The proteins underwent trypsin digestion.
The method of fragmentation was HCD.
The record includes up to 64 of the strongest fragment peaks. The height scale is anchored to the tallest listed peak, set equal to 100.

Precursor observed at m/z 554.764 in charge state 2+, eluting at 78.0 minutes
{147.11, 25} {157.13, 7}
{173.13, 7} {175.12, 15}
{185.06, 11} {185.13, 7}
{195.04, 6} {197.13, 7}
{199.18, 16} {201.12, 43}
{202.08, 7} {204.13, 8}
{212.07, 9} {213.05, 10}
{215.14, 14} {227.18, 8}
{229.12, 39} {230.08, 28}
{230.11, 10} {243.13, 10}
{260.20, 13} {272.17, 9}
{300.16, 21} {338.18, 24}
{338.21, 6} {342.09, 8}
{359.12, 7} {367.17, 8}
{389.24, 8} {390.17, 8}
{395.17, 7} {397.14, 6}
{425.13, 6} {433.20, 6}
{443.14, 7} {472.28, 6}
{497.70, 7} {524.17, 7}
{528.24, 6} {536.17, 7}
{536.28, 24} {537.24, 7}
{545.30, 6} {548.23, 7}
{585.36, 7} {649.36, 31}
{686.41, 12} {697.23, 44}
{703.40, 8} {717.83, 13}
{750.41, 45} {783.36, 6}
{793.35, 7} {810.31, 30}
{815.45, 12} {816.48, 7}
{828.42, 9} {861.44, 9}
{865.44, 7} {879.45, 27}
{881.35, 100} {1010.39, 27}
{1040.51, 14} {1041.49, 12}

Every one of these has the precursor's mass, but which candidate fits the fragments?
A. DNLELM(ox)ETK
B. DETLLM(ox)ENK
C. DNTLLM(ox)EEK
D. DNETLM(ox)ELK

Answer: D, DNETLM(ox)ELK. b and y ion matches: 3 for A, 2 for B, 3 for C and 9 for D.

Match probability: 99%
Annotated peaks: y_1 147.11; a_2 202.08; b_2-18 212.07; b_2-17 213.05; b_2 230.08; y_2 260.20; b_3-17 342.09; b_3 359.12; y_3 389.24; int(LM(ox)E) 390.17; b_4-17 443.14; y_4-64 472.28; y_4 536.28; y_5-64 585.36; y_5 649.36; y_6-64 686.41; y_6 750.41; y_7-64 815.45; y_7-18 861.44; y_7 879.45
Apparently also in the isolation window: VEALC(mmts)DEER, charge 2, m/z 555.23; its peaks: y_1 175.12; b_2 229.12; b_3 300.16; y_3 433.20; y_4 548.23; y_5 697.23; y_6 810.31; y_7 881.35; y_8 1010.39